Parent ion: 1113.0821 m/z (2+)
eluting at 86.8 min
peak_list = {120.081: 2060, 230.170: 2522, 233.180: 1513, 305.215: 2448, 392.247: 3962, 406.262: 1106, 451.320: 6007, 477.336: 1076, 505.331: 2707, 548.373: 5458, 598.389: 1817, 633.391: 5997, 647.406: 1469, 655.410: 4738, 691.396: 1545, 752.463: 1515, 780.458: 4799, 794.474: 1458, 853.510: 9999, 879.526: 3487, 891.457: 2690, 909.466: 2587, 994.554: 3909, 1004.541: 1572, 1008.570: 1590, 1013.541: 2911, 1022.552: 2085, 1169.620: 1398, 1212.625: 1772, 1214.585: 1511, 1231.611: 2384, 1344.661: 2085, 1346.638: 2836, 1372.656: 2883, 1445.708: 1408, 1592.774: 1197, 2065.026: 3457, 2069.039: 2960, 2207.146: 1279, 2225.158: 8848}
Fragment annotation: 451.320: y1 +K(+304.21), 598.389: y2 +F, 655.410: y3 +G, 853.510: y5 +PT, 1013.541: y6 +C(+57.02), 1231.611: y7 +W(+31.99), 1346.638: y8 +D, 1445.708: y9 +V, 1592.774: y10 +F, 392.247: b1 +(+304.21)-S, 505.331: b2 +I, 633.391: b3 +Q, 780.458: b4 +F, 879.526: b5 +V, 994.554: b6 +D, 1212.625: b7 +W(+31.99), 1372.656: b8 +C(+57.02), 1214.585: y7-NH3, 477.336: a2, 752.463: a4, 1344.661: a8, 2225.158: parent, 120.081: imm F, 305.215: whole tag
Suggested sequence: (+304.21)-SIQFVDW(+31.99)C(+57.02)PTGFK(+304.21), probability 0.90
Elemental formula: C90[13C]14H155N19[15N]4O28S; Calculated mass: 2224.1484 Da; Bonds covered: 11 of 12; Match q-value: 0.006; Residues the ladder does not order: P9-T10

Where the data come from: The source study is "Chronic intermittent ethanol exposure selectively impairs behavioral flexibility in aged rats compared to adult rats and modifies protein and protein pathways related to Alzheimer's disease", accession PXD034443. Species sampled: Rattus norvegicus. Recorded for this sample: material: hippocampus; time: young adult (8 weeks old at start); tmt mix: ethanol gavage and water gavage rats; fraction: 13. Enzymatic digestion was performed using trypsin. Mass spectrometer: Q Exactive HF.